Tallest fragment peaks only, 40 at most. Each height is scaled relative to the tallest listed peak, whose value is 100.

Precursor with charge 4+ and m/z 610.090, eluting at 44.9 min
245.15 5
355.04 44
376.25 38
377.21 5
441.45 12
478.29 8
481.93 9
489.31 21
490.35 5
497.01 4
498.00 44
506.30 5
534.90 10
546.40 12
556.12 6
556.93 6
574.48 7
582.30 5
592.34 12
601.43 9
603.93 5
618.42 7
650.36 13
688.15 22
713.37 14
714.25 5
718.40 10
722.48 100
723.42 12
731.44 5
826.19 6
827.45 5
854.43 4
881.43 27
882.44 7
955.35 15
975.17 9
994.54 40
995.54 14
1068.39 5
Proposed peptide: (tmt)-VLFEYIPQNEDELELK(tmt) 0.99
Monoisotopic mass: 2436.3194 Da
Intensity explained: 64%
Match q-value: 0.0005
Species: Homo sapiens
Precursor neutral mass: 2436.331 Da
Order not shown by the fragments: V1-E4, Q8-E12
Ions assigned:
y(1): 376.25
y(2): 489.31
y(2) 2+: 245.15
y(3): 618.42
y(4): 731.44
y(10) 2+: 722.48
b(4): 718.40
b(5): 881.43
b(5) 2+: 441.45
b(6): 994.54
b(6) 2+: 498.00
b(7) 2+: 546.40
b(12) 2+: 854.43
b(14) 2+: 975.17
y(10)-H2O 2+ or y(4)-H2O: 713.37
y(1) isotope: 377.21
y(2) isotope: 490.35
b(5) isotope: 882.44
b(6) isotope: 995.54

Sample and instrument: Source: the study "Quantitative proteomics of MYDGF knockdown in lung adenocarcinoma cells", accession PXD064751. Sample source (organism): Homo sapiens. Cleavage enzyme: trypsin. The instrument in this experiment was Orbitrap Fusion Lumos; ions were fragmented by CID. Fragment tolerance: 0.5 m/z.